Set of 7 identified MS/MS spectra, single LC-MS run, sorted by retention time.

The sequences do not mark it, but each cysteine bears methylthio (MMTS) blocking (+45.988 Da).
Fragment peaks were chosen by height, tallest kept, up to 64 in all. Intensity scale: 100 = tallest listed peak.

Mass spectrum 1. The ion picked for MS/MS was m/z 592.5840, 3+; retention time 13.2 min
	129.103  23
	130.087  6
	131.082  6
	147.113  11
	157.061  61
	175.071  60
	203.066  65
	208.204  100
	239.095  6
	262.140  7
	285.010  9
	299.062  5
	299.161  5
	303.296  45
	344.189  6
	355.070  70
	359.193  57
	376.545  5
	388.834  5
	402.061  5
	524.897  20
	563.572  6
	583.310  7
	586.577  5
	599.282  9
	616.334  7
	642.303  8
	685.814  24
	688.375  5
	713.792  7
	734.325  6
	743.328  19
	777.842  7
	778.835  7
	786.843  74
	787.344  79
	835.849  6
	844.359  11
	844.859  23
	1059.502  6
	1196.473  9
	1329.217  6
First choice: SDSDSSHNEEAKEPDK isolated at M+1
Certainty: 99%
Chemical formula: C69H107N21O34
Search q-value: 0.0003
Precursor neutral mass: 1774.730 Da (M+1 peak)
Ion assignments: 129.103: y1-H2O, 130.087: y1-NH3, 147.113: y1, 175.071: a2, 203.066: b2, 262.140: y2, 344.189: y6^2, 359.193: y3, 524.897: y14^3, 586.577: parent-NH3^3, 616.334: y5, 642.303: y11^2, 685.814: y12^2, 734.325: y13-H2O^2, 743.328: y13^2, 777.842: y14-H2O^2, 786.843: y14^2, 787.344: y14^2 M+1, 835.849: y15-NH3^2, 844.359: y15^2, 844.859: y15^2 M+1, 1059.502: y9

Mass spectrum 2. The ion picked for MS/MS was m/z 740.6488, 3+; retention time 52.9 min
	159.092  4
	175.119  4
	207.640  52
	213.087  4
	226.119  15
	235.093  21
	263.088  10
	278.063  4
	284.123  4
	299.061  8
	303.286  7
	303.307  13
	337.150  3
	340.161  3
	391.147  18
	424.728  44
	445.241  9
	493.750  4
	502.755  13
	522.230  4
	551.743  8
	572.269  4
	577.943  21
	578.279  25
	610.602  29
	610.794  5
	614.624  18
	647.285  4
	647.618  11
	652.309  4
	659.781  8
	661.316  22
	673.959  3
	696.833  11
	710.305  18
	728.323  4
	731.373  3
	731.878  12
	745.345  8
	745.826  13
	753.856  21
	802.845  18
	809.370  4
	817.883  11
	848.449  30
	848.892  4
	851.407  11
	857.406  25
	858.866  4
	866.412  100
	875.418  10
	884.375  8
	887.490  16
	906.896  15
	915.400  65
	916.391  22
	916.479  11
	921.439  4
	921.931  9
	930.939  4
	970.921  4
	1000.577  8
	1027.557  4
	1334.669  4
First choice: LCQPQNATTDSS[+79.9663]PPREHGR
Certainty: 85%
Next best: LCQPQNATTDS[+79.9663]SPPREHGR (confidence 10%)
The site of the modification is ambiguous.
Chemical formula: C85H139N30O34PS2
Precursor neutral mass: 2218.925 Da
Ion assignments for the leading candidate: 175.119: y1, 226.119: int(QP), 235.093: a2, 263.088: b2, 278.063: int(CQ), 340.161: int(PQN), 391.147: b3, 424.728: y7^2, 502.755: y9-H3PO4^2, 551.743: y9^2, 610.602: y16^3, 610.794: y11-H3PO4^2, 659.781: y11^2, 661.316: y12-H3PO4^2, 696.833: y13-H3PO4^2, 710.305: y12^2, 745.826: y13^2, 753.856: y14-H3PO4^2, 802.845: y14^2, 817.883: y15-H3PO4^2, 848.449: y7, 866.412: y16-H3PO4^2, 884.375: b8-H2O, 906.896: y16-NH3^2, 915.400: y16^2, 970.921: y17-NH3^2

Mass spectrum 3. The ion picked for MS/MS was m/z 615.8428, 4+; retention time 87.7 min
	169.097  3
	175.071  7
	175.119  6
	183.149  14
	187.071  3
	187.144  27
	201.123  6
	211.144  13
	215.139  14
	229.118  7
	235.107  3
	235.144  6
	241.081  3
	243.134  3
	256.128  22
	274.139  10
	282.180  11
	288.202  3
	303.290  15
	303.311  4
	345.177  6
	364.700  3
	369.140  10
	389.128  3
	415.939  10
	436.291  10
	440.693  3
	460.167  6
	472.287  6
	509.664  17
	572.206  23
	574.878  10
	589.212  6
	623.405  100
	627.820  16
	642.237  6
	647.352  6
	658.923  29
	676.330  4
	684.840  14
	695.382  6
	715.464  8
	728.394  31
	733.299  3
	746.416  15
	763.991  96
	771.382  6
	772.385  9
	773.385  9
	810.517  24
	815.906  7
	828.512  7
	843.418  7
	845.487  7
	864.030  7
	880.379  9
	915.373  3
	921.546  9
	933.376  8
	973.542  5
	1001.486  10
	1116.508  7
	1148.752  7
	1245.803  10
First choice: SSVAGSEDAEPLAPPIKPIKPVTR isolated at M+1
Certainty: 99%
Chemical formula: C109H183N29O35
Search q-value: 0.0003
Precursor neutral mass: 2459.342 Da (M+1 peak)
Ion assignments: 169.097: int(AP), 175.071: b2, 175.119: y1, 183.149: int(PL-CO), 187.071: int(DA), 201.123: int(VT), 211.144: int(PL), 256.128: b3-H2O, 274.139: b3, 282.180: int(PLA), 345.177: b4, 389.128: int(GSED), 415.939: y11^3, 436.291: int(PPIK), 472.287: y4, 509.664: y14^3, 574.878: y10^2, 623.405: y11^2, 658.923: y12^2, 715.464: y13^2, 733.299: b8, 763.991: y14^2, 810.517: y7, 828.512: y15^2, 864.030: y16^2, 915.373: b10-H2O, 921.546: y17^2, 933.376: b10, 1148.752: y10, 1245.803: y11

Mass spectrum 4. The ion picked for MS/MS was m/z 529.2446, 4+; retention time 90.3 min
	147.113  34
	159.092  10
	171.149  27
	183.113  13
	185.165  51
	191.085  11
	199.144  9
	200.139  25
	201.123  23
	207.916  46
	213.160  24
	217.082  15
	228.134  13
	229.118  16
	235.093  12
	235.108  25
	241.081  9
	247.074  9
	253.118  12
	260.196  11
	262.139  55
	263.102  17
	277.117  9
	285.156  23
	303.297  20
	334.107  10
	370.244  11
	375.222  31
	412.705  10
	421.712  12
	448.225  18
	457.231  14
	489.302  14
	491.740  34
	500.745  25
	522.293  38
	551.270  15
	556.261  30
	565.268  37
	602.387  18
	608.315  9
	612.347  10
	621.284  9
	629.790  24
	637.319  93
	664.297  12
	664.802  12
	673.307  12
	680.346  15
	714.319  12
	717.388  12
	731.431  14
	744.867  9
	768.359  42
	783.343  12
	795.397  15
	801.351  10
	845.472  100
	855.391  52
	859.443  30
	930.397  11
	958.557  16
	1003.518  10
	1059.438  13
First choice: KAPSSHFSASEESMDFLDK isolated at M+1
Certainty: 99%
Chemical formula: C91H137N23O33S
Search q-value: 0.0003
Precursor neutral mass: 2112.949 Da (M+1 peak)
Ion assignments: 147.113: y1, 183.113: b2-NH3, 200.139: b2, 201.123: int(LD-CO), 217.082: int(SE), 229.118: int(LD), 235.108: int(FS), 247.074: int(MD), 262.139: y2, 263.102: int(DF), 334.107: int(SMD), 375.222: y3, 412.705: b8-H2O^2, 421.712: b8^2, 448.225: b9-H2O^2, 457.231: b9^2, 491.740: b10-H2O^2, 500.745: b10^2, 522.293: y4, 556.261: b11-H2O^2, 565.268: b11^2, 608.315: b6, 629.790: b12^2, 637.319: y5, 664.297: b13-H2O^2, 664.802: b13-H2O^2 M+1, 673.307: b13^2, 768.359: y6, 855.391: y7

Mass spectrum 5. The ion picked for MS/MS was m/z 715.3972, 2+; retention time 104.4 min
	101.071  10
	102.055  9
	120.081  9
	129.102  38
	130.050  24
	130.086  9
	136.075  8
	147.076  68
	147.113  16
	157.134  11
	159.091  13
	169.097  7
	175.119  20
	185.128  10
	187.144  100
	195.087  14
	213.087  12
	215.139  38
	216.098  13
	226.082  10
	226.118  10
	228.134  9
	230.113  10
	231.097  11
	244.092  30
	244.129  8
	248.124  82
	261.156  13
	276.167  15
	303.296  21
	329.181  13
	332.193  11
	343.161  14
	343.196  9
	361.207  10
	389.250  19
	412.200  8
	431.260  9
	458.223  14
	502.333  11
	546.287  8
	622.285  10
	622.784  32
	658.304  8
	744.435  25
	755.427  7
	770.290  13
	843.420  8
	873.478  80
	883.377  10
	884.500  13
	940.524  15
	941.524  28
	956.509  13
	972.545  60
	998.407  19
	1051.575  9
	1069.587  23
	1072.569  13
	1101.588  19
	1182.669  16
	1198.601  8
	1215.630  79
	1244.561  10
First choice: LKEELAANSILTQ
Certainty: 90%
Chemical formula: C62H108N16O22
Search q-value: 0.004
Precursor neutral mass: 1428.780 Da
Peptide ends: one end was not made by the enzyme
Ion assignments: 101.071: immonium Q, 102.055: immonium E, 130.050: y1-NH3, 147.076: y1, 230.113: y2-H2O, 231.097: y2-NH3, 248.124: y2, 343.196: y3-H2O, 361.207: y3, 755.427: b7, 956.509: b9, 1051.575: b10-H2O, 1069.587: b10, 1182.669: b11

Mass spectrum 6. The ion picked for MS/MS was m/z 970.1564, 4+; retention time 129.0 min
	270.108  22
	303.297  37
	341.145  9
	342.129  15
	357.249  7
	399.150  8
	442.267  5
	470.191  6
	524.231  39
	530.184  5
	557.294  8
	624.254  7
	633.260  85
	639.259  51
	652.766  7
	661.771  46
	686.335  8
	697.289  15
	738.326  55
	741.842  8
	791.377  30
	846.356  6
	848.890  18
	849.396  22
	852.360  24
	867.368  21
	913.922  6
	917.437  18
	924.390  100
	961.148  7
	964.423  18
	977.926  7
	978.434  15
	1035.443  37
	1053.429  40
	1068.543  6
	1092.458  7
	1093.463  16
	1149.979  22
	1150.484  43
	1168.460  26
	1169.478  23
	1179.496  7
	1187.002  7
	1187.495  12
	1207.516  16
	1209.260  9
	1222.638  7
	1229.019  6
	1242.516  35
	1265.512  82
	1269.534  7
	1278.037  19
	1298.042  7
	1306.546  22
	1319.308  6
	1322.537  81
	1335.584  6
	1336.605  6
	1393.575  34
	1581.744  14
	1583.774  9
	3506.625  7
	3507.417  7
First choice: KVDVDEYDENKFVDEEDGGDGQAGPDEGEVDSCLR isolated at M+1
Certainty: 99%
Chemical formula: C158H238N42O68S2
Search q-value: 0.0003
Precursor neutral mass: 3876.596 Da (M+1 peak)
Ion assignments: 270.108: int(GPD), 341.145: int(AGPD), 342.129: int(PDE), 399.150: int(GPDE), 442.267: b4, 524.231: y4, 557.294: b5, 624.254: y11-H2O^2, 633.260: y11^2, 639.259: y5, 652.766: y12-H2O^2, 661.771: y12^2, 686.335: b6, 697.289: y13^2, 738.326: y6, 741.842: b12^2, 791.377: b13^2, 848.890: b14^2, 849.396: b7, 852.360: b23^3, 867.368: y7, 924.390: y8, 964.423: b8, 977.926: b16^2, 978.434: b16^2 M+1, 1035.443: b17^2, 1053.429: y9, 1092.458: b19^2, 1093.463: b9, 1149.979: b20^2, 1150.484: b20^2 M+1, 1168.460: y10, 1169.478: b21-H2O^2, 1207.516: b10, 1242.516: b22^2, 1265.512: y11, 1269.534: b23-NH3^2, 1278.037: b23^2, 1298.042: b24-NH3^2, 1306.546: b24^2, 1322.537: y12, 1393.575: y13, 1581.744: b13

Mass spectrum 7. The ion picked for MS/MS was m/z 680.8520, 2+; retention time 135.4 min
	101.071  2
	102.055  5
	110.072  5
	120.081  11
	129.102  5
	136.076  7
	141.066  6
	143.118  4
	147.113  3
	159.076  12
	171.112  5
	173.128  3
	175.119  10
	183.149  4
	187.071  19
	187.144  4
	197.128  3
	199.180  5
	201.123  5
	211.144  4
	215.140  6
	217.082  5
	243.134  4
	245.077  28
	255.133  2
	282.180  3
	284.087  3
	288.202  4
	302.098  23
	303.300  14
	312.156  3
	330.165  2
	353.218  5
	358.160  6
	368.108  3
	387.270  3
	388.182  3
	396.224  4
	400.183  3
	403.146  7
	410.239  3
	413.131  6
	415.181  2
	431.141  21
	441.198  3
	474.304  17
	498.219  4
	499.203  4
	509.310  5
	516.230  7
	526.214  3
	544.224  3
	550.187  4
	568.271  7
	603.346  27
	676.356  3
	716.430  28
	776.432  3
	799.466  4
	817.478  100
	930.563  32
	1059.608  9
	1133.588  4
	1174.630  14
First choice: GEDEITLESVLR
Certainty: 99%
Chemical formula: C57H97N15O23
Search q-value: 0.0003
Precursor neutral mass: 1359.689 Da
Peptide ends: one end was not made by the enzyme
Ion assignments: 102.055: immonium E, 159.076: a2, 175.119: y1, 187.071: b2, 187.144: int(IT-CO), 197.128: int(IT-H2O), 215.140: int(IT), 217.082: int(ES), 243.134: int(EI), 245.077: int(ED), 284.087: b3-H2O, 288.202: y2, 302.098: b3, 312.156: int(LES-H2O), 330.165: int(LES), 358.160: int(DEI), 387.270: y3, 403.146: a4, 413.131: b4-H2O, 431.141: b4, 474.304: y4, 516.230: a5, 526.214: b5-H2O, 544.224: b5, 603.346: y5, 716.430: y6, 799.466: y7-H2O, 817.478: y7, 930.563: y8, 1059.608: y9, 1174.630: y10

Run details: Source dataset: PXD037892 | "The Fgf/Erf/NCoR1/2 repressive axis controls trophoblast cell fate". In terms of species, the sample is from Mus musculus. Recorded for this sample: strain: TSGFP trophoblast stem cell line; material: trophoblast stem cells; genotype: Tbl1x-3xFlag overexpression; treatment: PD0325901; dose: 3 µM; extract: anti-FLAG co-immunoprecipitation of nuclear extract, on-bead digest; method: Q Exactive HF. Proteins were proteolysed with trypsin. Fragmentation was done with HCD.